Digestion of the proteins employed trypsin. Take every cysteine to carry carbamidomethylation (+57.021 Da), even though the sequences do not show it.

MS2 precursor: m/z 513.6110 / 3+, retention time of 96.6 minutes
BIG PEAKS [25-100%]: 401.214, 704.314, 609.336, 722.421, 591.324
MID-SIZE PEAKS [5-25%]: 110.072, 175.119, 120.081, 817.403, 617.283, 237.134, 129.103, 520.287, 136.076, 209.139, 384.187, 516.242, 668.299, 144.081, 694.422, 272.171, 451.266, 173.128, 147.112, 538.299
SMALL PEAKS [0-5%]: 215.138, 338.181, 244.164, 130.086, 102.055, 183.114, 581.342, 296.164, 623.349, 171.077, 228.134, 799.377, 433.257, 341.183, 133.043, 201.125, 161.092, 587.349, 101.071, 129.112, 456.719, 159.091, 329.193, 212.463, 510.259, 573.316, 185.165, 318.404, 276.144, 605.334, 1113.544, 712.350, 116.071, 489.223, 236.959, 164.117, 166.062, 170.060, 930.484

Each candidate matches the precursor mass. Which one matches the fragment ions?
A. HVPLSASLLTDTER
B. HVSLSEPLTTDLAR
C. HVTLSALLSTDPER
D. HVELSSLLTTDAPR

Answer C: HVTLSALLSTDPER.

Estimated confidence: 0.99
Matched peaks: y1 (175.119) | y3 (401.214) | y4 (516.242) | y5 (617.283) | y6 (704.314) | y7 (817.403) | y8 (930.484) | b2 (237.134) | b3 (338.181) | b4 (451.266) | b5 (538.299) | b6 (609.336) | b7 (722.421) | y3-NH3 (384.187) | b4-H2O (433.257) | b5-H2O (520.287) | b6-H2O (591.324) | b6-H2O++ (296.164) | a2 (209.139) | a6 (581.342) | a7 (694.422) | VT-CO internal (173.128) | VT-H2O internal (183.114) | VT internal (201.125) | TL internal (215.138) | imm(E) (102.055) | imm(H) (110.072) | imm(R) (129.112)